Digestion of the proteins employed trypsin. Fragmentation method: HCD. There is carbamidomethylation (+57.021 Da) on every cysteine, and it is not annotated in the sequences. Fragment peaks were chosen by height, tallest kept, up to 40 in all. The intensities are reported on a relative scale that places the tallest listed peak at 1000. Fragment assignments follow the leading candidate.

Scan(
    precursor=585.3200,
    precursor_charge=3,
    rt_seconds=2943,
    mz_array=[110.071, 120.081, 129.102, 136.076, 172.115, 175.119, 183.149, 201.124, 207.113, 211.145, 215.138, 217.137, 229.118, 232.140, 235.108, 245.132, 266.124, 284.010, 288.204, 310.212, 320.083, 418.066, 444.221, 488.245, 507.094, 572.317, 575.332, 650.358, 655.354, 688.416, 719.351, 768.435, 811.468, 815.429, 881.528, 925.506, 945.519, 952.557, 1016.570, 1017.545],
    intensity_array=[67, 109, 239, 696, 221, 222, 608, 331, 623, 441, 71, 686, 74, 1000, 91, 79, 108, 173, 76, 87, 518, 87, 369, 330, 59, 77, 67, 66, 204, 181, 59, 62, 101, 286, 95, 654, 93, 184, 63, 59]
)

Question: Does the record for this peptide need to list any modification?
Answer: The answer is yes: oxidation on M11.

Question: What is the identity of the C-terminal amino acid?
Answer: R, that is, arginine.

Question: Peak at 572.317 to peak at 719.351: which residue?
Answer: gap=147.034; residue=methionine (M) with oxidation; residue mass=147.035

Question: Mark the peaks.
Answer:
- y_1 +R, 175.12
- y_2 +G, 232.14
- y_4 +PD, 444.22
- y_5 +K, 572.32
- y_6 +M[Oxidation], 719.35
- y_8 +LL, 945.52
- y_12^2, 655.35
- b_2 +AY, 235.11
- y_7-CH4SO, 768.44
- y_8-CH4SO, 881.53
- y_9-CH4SO, 952.56
- a_2, 207.11
- int(GHA), 266.12
- int(PLV), 310.21
- int(PLVGHA), 575.33
- immonium H, 110.07
- immonium Y, 136.08

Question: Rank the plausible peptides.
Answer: AYPLVGHALLM[Oxidation]KPDGR
Assignment confidence: confident, 99%